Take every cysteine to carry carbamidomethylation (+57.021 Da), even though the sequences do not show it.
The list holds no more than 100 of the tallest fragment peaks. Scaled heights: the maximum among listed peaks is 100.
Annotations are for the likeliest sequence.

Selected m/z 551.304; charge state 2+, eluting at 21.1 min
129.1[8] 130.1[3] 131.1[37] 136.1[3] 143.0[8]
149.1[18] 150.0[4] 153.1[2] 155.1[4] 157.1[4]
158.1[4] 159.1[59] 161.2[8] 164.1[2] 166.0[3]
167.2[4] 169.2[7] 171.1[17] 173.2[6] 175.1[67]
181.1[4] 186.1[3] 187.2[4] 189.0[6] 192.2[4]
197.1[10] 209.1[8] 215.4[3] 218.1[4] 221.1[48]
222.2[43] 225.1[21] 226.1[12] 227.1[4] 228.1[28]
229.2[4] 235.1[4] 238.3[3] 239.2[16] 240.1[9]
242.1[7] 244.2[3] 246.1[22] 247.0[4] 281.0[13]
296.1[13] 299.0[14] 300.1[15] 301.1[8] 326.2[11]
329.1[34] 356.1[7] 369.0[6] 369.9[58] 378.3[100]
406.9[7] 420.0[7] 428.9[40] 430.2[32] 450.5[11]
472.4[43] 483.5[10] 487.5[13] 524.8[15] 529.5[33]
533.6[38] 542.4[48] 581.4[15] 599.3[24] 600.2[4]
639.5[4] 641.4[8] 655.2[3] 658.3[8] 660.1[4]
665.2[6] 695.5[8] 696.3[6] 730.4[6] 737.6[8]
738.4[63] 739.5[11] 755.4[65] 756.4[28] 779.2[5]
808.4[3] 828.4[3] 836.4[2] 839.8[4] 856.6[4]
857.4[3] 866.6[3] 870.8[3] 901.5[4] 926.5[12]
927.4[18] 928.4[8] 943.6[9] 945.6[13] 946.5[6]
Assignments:
mz,ion
131.1,a2
157.1,y1-H2O
159.1,b2
175.1,y1
218.1,a3
228.1,b3-H2O
246.1,b3
329.1,b4-H2O
378.3,y6^2
428.9,y7^2
430.2,y3
472.4,y8^2
542.4,p-H2O^2
641.4,y5-NH3
658.3,y5
755.4,y6
756.4,y6+i
856.6,y7
926.5,y8-NH3
927.4,b9
928.4,b9+i
943.6,y8
Peptide: SASTPVEVRR 99%
Modifications: none
Explained intensity: 45%
Precursor neutral mass: 1100.593 Da

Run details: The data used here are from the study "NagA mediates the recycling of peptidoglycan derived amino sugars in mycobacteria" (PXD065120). organism=Mycolicibacterium smegmatis. The peptides result from digestion with trypsin. The data come from Orbitrap Fusion. Fragment tolerance: 0.5 m/z.